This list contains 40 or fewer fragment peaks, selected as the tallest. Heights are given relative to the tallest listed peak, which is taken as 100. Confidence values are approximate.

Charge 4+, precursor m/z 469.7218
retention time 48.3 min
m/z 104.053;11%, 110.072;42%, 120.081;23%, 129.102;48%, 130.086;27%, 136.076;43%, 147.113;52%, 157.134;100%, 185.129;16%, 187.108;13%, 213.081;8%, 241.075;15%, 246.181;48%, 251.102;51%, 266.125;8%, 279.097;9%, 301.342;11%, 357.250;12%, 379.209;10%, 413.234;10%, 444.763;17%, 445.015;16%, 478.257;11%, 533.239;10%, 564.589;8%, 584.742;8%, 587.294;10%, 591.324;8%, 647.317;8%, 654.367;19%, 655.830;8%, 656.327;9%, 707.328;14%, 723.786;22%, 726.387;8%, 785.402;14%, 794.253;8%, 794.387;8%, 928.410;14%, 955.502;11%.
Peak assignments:
* 147.113 = y1
* 246.181 = y2
* 654.367 = y5
* 785.402 = y6
* 955.502 = y8
* 478.257 = y8²⁺
* 587.294 = y10²⁺
* 655.830 = y11²⁺
* 707.328 = y12²⁺
* 564.589 = y14³⁺
* 185.129 = b2
* 129.102 = y1-H2O
* 130.086 = y1-NH3
* 647.317 = y11-NH3²⁺
* 157.134 = a2
* 213.081 = int(CH-CO)
* 241.075 = int(CH)
* 251.102 = int(DY-CO)
* 279.097 = int(DY)
* 104.053 = imm. M
* 110.072 = imm. H
* 136.076 = imm. Y
* 656.327 = y11²⁺ 13C
Interpretation: ALDYCHSMGIMHRDVK - almost certain
Modified residues: none; Calculated monoisotopic mass: 1874.8590 Da; Mass error: -0.5 ppm; Taxon: Mus musculus

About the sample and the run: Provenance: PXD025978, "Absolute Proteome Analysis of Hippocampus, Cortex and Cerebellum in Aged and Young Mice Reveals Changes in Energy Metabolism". Organism of origin: Mus musculus. Experimental condition: strain: C57BL/10J; extract: SDS lysate, MED FASP LysC and trypsin digest. The digestion used trypsin. Instrument used: Q Exactive HF. Fragmentation used: HCD.